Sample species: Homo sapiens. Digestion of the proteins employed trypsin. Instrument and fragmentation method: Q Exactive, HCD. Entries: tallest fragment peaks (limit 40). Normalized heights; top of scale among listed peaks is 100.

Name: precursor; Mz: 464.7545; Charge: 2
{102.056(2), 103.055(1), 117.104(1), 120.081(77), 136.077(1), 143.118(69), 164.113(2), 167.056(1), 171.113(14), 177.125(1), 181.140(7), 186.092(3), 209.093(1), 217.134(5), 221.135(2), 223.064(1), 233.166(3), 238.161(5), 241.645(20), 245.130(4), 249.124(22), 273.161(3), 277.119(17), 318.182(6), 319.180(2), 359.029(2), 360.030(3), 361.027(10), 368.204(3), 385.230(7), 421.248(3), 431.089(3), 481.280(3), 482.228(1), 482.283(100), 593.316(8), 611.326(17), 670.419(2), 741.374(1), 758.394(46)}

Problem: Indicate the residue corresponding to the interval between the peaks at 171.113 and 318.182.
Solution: The residue matching the gap of 147.069 is phenylalanine (F), residue mass 147.068.

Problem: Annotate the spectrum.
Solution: 482.28 y4 | 120.08 immonium F | 143.12 a2 | 758.39 y6 | 249.12 FE-CO internal | 241.65 y4++ | 277.12 FE internal | 611.33 y5 | 171.11 b2 | 593.32 y5-H2O | 385.23 y3 | 181.14 y1 | 318.18 b3 | 238.16 y2 | 217.13 PF-CO internal | 245.13 PF internal | 368.20 y3-NH3 | 221.14 y2-NH3 | 164.11 y1-NH3 | 102.06 immonium E | 741.37 y6-NH3

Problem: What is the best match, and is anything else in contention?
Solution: GIFEPFGR(+6.02)
Assignment confidence: high

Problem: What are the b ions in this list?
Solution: b2 and b3.

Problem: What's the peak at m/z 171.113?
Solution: m/z 171.113: b2, the first 2 residues (GI), charge 1+.

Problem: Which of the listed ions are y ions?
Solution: y1, y2, y3, y4, y5 and y6.

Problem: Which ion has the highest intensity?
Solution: At m/z 482.283: y4, corresponding to the last 4 residues (PFGR), charge 1+.